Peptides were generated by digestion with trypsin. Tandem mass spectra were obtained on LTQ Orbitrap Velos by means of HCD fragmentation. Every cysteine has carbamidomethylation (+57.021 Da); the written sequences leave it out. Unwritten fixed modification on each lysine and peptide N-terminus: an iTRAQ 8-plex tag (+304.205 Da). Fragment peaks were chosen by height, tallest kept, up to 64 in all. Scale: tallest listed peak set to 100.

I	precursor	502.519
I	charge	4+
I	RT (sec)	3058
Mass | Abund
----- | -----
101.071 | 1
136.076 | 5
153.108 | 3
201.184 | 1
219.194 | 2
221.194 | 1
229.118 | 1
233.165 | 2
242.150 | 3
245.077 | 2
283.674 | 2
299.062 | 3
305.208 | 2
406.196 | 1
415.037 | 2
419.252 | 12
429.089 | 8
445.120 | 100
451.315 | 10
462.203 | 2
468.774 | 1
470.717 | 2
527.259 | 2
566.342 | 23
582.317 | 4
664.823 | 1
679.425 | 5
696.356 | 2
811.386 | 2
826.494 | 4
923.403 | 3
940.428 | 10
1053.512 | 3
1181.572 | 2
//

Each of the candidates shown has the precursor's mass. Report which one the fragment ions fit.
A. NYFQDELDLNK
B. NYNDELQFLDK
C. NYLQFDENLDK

B, that is, NYNDELQFLDK. b and y ion matches: 3 for A, 12 for B and 6 for C.

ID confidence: 0.99
Labelled peaks:
- 101.07: Imm-Q
- 136.08: Imm-Y
- 283.67: y2++
- 305.21: whole tag
- 419.25: b1
- 451.32: y1
- 468.77: y5-H2O++
- 566.34: y2
- 582.32: b2
- 679.43: y3
- 696.36: b3
- 811.39: b4
- 826.49: y4
- 923.40: b5-NH3
- 940.43: b5
- 1053.51: b6
- 1181.57: b7